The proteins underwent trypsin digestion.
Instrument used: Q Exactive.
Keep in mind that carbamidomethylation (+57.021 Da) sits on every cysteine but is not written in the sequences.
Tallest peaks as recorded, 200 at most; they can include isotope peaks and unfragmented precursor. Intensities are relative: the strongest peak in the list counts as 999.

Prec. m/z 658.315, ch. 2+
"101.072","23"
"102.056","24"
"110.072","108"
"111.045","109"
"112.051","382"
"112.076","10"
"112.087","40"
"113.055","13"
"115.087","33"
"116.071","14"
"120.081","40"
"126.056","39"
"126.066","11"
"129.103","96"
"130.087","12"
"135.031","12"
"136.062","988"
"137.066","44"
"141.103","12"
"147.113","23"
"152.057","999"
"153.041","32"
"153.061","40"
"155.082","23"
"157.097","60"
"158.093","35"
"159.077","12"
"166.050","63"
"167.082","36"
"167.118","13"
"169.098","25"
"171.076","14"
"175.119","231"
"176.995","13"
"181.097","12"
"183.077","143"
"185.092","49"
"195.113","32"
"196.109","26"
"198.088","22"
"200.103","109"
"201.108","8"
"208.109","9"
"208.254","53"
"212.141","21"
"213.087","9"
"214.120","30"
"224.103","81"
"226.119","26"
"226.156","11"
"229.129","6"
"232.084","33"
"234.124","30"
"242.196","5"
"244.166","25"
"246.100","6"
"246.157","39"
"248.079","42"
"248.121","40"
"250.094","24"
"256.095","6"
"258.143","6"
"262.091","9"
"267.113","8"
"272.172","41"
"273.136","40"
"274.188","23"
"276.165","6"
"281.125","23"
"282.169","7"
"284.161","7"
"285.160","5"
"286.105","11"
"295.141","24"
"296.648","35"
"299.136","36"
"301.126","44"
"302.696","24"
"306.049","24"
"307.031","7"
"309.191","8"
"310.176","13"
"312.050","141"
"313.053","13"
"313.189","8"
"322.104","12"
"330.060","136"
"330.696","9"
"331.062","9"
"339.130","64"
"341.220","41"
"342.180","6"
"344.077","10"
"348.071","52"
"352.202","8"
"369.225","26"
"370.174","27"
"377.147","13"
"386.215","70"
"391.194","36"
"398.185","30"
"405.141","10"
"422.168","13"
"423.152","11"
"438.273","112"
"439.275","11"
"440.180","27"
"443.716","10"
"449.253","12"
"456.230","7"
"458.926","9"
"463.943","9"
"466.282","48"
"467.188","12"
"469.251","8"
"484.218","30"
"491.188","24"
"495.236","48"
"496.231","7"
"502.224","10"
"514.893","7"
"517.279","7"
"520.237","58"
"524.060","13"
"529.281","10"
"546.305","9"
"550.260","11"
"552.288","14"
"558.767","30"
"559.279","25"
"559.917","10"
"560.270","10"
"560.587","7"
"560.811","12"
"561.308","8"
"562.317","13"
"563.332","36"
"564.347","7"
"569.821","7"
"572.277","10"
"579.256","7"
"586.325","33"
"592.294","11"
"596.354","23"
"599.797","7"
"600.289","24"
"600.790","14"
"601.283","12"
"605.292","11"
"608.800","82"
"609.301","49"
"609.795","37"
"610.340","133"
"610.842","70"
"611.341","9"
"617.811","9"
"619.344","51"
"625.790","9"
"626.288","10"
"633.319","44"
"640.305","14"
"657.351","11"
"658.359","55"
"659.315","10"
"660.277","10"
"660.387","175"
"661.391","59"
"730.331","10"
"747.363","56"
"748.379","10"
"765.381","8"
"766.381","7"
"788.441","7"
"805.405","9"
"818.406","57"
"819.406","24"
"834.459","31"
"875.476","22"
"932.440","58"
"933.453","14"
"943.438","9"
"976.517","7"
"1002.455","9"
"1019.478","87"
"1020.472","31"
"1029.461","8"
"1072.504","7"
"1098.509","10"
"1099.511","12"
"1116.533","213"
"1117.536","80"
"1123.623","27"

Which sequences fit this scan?
AQPSNANIETDR
Probability correct: 0.99

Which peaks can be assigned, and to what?
| m/z | ion |
|---|---|
| 175.119 | y1 |
| 391.194 | y3 |
| 520.237 | y4 |
| 633.319 | y5 |
| 747.363 | y6 |
| 818.406 | y7 |
| 932.440 | y8 |
| 1019.478 | y9 |
| 1116.533 | y10 |
| 558.767 | y10²⁺ |
| 200.103 | b2 |
| 158.093 | y1-NH3 |
| 502.224 | y4-H2O |
| 730.331 | y6-NH3 |
| 1002.455 | y9-NH3 |
| 1098.509 | y10-H2O |
| 1099.511 | y10-NH3 |
| 550.260 | y10-NH3²⁺ |
| 183.077 | b2-NH3 |
| 101.072 | immonium Q |
| 102.056 | immonium E |
| 112.087 | immonium R-NH3 |
| 201.108 | b2 iso1 |
| 819.406 | y7 iso1 |
| 1117.536 | y10 iso1 |